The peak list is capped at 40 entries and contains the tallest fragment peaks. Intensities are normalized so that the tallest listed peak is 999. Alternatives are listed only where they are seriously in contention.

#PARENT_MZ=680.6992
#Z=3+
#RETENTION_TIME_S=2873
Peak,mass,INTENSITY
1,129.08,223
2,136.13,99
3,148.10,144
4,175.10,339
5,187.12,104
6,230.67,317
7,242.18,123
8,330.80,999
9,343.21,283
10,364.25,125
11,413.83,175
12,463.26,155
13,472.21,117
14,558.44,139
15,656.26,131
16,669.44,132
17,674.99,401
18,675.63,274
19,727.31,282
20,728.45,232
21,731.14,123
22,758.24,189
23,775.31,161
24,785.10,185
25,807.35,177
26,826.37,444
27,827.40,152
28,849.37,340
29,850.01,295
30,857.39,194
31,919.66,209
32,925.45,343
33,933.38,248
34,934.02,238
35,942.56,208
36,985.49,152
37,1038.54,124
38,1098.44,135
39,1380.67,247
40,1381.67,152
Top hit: [Acetyl]-KGDEIAAVVLQVDAERER
Confidence in the match: 30%
Annotation: 175.10 [y1], 230.67 [y3++], 330.80 [y5++], 343.21 [b3], 364.25 [b7++], 413.83 [b8++], 463.26 [b9++], 472.21 [b4], 558.44 [y9++], 656.26 [b6], 674.99 [precursor-H2O+++], 727.31 [b7], 758.24 [y6-NH3], 775.31 [y6], 785.10 [y14++], 826.37 [b8], 827.40 [b8 iso1], 849.37 [y15++], 857.39 [y7-NH3], 925.45 [b9], 933.38 [b17++], 985.49 [y8-NH3], 1038.54 [b10], 1380.67 [b13], 1381.67 [b13 iso1]

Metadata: Protease: trypsin. The fragmentation method was HCD, and the measurements were made on Orbitrap Fusion. Fragment tolerance: 0.5 m/z.